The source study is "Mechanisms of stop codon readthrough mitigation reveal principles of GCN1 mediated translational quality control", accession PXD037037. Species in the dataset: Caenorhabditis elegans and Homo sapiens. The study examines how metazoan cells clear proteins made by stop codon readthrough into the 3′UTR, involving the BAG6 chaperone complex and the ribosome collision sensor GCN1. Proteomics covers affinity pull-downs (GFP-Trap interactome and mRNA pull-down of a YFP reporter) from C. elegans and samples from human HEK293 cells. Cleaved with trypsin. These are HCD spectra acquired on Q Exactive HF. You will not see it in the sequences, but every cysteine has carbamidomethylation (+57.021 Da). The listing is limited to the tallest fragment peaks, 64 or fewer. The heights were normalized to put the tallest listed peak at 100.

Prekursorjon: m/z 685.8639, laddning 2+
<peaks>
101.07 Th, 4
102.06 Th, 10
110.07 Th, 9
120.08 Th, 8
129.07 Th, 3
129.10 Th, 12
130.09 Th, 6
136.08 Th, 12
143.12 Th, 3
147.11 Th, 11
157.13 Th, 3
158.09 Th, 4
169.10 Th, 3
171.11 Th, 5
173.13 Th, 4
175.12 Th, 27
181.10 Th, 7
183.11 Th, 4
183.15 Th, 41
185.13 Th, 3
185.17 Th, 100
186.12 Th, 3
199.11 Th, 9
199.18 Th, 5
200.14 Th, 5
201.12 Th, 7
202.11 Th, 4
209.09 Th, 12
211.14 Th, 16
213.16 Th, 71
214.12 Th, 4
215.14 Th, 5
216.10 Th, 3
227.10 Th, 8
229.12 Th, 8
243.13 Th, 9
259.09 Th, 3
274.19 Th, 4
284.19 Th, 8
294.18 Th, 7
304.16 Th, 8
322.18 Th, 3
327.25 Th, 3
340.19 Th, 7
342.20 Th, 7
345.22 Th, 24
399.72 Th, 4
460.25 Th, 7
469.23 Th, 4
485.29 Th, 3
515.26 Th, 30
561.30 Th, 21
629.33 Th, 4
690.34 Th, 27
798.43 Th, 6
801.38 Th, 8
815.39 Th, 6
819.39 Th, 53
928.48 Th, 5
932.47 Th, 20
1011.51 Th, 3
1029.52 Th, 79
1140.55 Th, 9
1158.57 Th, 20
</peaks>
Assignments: y1 = 175.12 | y2 = 274.19 | y3 = 345.22 | y4 = 460.25 | y5 = 561.30 | y6 = 690.34 | y7 = 819.39 | y8 = 932.47 | y9 = 1029.52 | y9(2+) = 515.26 | y10 = 1158.57 | y11(2+) = 629.33 | b2 = 213.16 | b3 = 342.20 | y1-NH3 = 158.09 | y7-H2O = 801.38 | y9-H2O = 1011.51 | y10-H2O = 1140.55 | a2 = 185.17 | AV-CO internal = 143.12 | AV internal = 171.11 | PI-CO internal = 183.15 | EP-CO internal = 199.11 | VE-CO internal = 201.12 | EP-H2O internal = 209.09 | PI internal = 211.14 | IE-CO internal = 215.14 | EP internal = 227.10 | VE internal = 229.12 | IE internal = 243.13 | EE internal = 259.09 | EPI-H2O internal = 322.18 | EPI internal = 340.19 | EPIE internal = 469.23 | immonium E = 102.06
Call: LVEPIEETDAVR
How sure: 99%
Modifications: none; Elemental formula: C59H99N15O22; Theoretical neutral mass: 1369.7089 Da; Backbone bonds with an ion: 11 of 11; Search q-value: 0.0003; Order not fixed by the main ion series: none